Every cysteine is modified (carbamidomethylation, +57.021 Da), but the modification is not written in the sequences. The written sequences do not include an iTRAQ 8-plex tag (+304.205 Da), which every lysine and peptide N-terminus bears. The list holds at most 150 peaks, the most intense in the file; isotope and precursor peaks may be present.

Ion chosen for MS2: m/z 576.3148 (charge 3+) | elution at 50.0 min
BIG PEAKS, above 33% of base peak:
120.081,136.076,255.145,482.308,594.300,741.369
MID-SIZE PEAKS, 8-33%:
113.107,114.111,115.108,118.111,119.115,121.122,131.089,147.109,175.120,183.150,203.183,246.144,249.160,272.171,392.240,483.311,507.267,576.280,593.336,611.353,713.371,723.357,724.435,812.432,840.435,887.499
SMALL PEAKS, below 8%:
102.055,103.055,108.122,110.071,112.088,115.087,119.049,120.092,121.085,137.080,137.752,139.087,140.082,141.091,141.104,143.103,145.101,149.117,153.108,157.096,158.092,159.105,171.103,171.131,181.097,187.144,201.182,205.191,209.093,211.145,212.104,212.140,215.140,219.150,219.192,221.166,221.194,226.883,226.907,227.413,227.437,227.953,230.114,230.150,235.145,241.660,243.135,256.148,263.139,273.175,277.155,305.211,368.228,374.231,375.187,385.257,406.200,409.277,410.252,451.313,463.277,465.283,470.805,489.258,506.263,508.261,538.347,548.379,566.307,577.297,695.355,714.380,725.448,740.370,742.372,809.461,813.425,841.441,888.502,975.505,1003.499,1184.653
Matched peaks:
102.055,immonium E
112.088,immonium R-NH3
113.107,reporter ion
114.111,reporter ion
115.108,reporter ion
118.111,reporter ion
119.115,reporter ion
121.122,reporter ion
136.076,immonium Y
137.080,immonium Y iso1
158.092,y1-NH3+
175.120,y1+
183.150,int PL-CO
211.145,int PL
215.140,int LE-CO
235.145,int VY-CO
241.660,y4++
243.135,int LE
249.160,int YL-CO
255.145,y2-NH3+
256.148,y2-NH3+ iso1
263.139,int VY
272.171,y2+
273.175,y2+ iso1
277.155,int YL
305.211,tag ion
368.228,y3-NH3+
385.257,y3+
392.240,b1+
406.200,int YLE
465.283,y4-NH3+
482.308,y4+
483.311,y4+ iso1
489.258,b2-H2O+
507.267,b2+
566.307,a3+
593.336,y5-H2O+
594.300,b3+
611.353,y5+
723.357,b4-H2O+
724.435,y6+
741.369,b4+
742.372,b4+ iso1
840.435,b5+
841.441,b5+ iso1
887.499,y7+
888.502,y7+ iso1
975.505,a6+
1003.499,b6+
Best hit: SN[Deamidated]SFVYLEPLPR
Confidence: high
Chemical formula: C73[13C]7H123N18[15N]O23
Precursor mass error: -1.1 ppm
Bond coverage: 11 of 11
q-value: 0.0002
Measured neutral mass: 1725.923 Da
Order taken from the database: none

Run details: Source species: Capra hircus. Sample details: strain: Anhui white goat; material: ovary; itraq mix: prepubertal and pubertal ovaries. Proteins were digested with trypsin. Acquired on Q Exactive HF.